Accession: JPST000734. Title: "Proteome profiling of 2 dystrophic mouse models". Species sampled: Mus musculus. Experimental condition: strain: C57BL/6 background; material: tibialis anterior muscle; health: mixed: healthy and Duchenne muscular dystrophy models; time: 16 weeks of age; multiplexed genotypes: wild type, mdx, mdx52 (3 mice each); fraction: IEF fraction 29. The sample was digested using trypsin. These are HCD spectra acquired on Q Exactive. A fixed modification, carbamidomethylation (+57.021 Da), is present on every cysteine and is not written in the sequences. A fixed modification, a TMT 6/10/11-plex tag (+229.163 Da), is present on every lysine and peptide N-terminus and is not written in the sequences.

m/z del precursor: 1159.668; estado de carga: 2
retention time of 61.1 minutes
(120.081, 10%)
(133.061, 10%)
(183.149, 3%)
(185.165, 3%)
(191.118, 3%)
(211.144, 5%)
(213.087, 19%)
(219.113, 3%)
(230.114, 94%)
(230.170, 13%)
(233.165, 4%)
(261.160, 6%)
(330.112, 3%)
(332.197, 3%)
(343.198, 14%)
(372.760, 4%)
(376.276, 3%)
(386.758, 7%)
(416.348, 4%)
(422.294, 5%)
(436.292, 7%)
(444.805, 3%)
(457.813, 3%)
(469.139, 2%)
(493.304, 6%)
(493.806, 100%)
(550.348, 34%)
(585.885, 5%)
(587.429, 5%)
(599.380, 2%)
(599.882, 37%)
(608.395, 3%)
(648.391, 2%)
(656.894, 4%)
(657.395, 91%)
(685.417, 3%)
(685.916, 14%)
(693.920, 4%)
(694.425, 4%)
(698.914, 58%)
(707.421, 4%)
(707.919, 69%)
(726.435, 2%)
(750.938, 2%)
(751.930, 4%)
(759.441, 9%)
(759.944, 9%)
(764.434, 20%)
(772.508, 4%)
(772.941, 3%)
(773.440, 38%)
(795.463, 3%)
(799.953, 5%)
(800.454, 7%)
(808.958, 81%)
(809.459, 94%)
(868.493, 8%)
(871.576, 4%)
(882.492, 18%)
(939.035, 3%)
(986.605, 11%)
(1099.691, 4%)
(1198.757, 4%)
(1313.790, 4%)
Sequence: KGQVDLVDTMAFLVIPN (very high)
Modifications: only the fixed ones
Calculated monoisotopic mass: 2317.3121 Da
Explained intensity: 70%
Backbone bonds with an ion: 15 of 16
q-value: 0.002
Protein: Titin (Ttn, A2ASS6)
Protein's organism: Mus musculus
Residues whose order the peaks leave open: G2-Q3
Fragment assignments:
(120.081, 10%) "immonium F"
(133.061, 10%) "y1"
(183.149, 3%) "int. IP-CO"
(185.165, 3%) "n/a"
(191.118, 3%) "int. AF-CO"
(211.144, 5%) "int. IP"
(213.087, 19%) "y2-NH3"
(219.113, 3%) "int. AF"
(230.114, 94%) "y2"
(230.170, 13%) "whole tag"
(233.165, 4%) "int. FL-CO"
(261.160, 6%) "int. FL"
(330.112, 3%) "n/a"
(332.197, 3%) "int. AFL"
(343.198, 14%) "y3"
(372.760, 4%) "n/a"
(376.276, 3%) "n/a"
(386.758, 7%) "n/a"
(416.348, 4%) "n/a"
(422.294, 5%) "n/a"
(436.292, 7%) "n/a"
(444.805, 3%) "n/a"
(457.813, 3%) "n/a"
(469.139, 2%) "n/a"
(493.304, 6%) "n/a"
(493.806, 100%) "n/a"
(550.348, 34%) "n/a"
(585.885, 5%) "n/a"
(587.429, 5%) "b1"
(599.380, 2%) "n/a"
(599.882, 37%) "n/a"
(608.395, 3%) "n/a"
(648.391, 2%) "b8-H2O(2+)"
(656.894, 4%) "n/a"
(657.395, 91%) "b8(2+)"
(685.417, 3%) "n/a"
(685.916, 14%) "n/a"
(693.920, 4%) "n/a"
(694.425, 4%) "n/a"
(698.914, 58%) "b9-H2O(2+)"
(707.421, 4%) "n/a"
(707.919, 69%) "b9(2+)"
(726.435, 2%) "n/a"
(750.938, 2%) "n/a"
(751.930, 4%) "n/a"
(759.441, 9%) "n/a"
(759.944, 9%) "n/a"
(764.434, 20%) "b10-H2O(2+)"
(772.508, 4%) "b3"
(772.941, 3%) "n/a"
(773.440, 38%) "b10(2+)"
(795.463, 3%) "n/a"
(799.953, 5%) "b11-H2O(2+)"
(800.454, 7%) "b11-H2O(2+)+i"
(808.958, 81%) "b11(2+)"
(809.459, 94%) "b11(2+)+i"
(868.493, 8%) "n/a"
(871.576, 4%) "b4"
(882.492, 18%) "b12(2+)"
(939.035, 3%) "b13(2+)"
(986.605, 11%) "b5"
(1099.691, 4%) "b6"
(1198.757, 4%) "b7"
(1313.790, 4%) "b8"